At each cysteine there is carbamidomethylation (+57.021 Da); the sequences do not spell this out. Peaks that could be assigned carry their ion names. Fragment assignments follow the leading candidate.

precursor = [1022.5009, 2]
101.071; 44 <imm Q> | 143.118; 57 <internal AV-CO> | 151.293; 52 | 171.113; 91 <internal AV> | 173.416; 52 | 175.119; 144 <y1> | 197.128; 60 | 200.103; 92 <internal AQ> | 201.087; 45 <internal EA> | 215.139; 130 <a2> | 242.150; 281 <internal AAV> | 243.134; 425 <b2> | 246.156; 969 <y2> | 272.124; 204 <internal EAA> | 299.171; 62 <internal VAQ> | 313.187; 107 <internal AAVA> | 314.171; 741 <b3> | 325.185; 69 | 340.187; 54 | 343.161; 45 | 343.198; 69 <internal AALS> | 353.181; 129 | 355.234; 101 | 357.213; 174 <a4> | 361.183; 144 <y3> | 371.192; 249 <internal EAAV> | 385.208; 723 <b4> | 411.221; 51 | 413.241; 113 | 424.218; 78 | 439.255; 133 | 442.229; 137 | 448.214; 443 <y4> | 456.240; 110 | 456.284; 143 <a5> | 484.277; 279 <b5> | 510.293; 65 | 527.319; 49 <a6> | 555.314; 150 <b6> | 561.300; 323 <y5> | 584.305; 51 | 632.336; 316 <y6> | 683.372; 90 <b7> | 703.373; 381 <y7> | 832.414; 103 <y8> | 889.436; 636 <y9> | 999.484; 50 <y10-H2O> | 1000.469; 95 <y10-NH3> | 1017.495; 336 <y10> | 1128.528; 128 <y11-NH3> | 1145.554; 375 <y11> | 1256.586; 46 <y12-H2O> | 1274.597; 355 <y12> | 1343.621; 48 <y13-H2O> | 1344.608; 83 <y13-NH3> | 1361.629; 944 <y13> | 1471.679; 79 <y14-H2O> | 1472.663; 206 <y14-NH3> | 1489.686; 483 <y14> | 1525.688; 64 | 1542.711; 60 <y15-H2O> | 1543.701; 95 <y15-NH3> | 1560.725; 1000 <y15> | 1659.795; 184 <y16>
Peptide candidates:
* LEAAVAQSEQQGEAALSDAR, confident
Formula: C83H138N26O34
Calculated monoisotopic mass: 2042.9869 Da
Precursor mass error: +0.2 ppm
Intensity explained: 90%
Bonds covered: 18 of 19
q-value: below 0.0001
Observed mass: 2042.987 Da
Order taken from the database: L1-E2

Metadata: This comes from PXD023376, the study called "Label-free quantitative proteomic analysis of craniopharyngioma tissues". The sample under study is from Homo sapiens. Conditions of this sample: material: tumor tissue; clinical group: adamantinomatous craniopharyngioma. The protein sample was treated with trypsin for digestion. Acquisition: HCD on Q Exactive Plus.